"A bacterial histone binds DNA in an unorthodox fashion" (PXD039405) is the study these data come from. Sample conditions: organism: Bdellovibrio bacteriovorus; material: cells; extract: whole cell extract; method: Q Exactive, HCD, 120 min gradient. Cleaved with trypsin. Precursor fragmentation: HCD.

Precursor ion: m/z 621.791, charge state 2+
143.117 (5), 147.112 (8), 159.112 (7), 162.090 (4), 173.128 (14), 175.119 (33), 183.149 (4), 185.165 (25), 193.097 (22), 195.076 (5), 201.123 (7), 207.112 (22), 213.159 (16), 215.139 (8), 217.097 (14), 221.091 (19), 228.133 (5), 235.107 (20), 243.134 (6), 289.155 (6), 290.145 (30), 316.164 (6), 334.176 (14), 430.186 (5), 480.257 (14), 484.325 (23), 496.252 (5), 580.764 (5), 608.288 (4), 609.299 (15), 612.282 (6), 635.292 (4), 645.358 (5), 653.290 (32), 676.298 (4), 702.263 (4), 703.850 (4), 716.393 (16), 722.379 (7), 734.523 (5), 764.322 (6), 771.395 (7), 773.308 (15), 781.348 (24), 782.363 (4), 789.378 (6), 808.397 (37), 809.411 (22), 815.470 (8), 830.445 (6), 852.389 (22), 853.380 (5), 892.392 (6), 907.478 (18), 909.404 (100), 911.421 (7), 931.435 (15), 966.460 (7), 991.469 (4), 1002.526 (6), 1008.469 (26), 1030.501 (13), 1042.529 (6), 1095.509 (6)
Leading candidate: FSVGAQTFDDR, probability 0.99
Modifications: none
Chemical formula: C54H79N15O19
Cleavages seen: 8 of 10
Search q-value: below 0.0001
Precursor neutral mass: 1241.567 Da
Peak identities: {"y1": 175.119, "a2": 207.112, "b2-H2O": 217.097, "int. VGA": 228.133, "b2": 235.107, "y2": 290.145, "b3-H2O": 316.164, "b3": 334.176, "y5": 653.290, "y6-NH3": 764.322, "y6": 781.348, "y7": 852.389, "y8-NH3": 892.392, "y8": 909.404, "y9": 1008.469, "y10": 1095.509}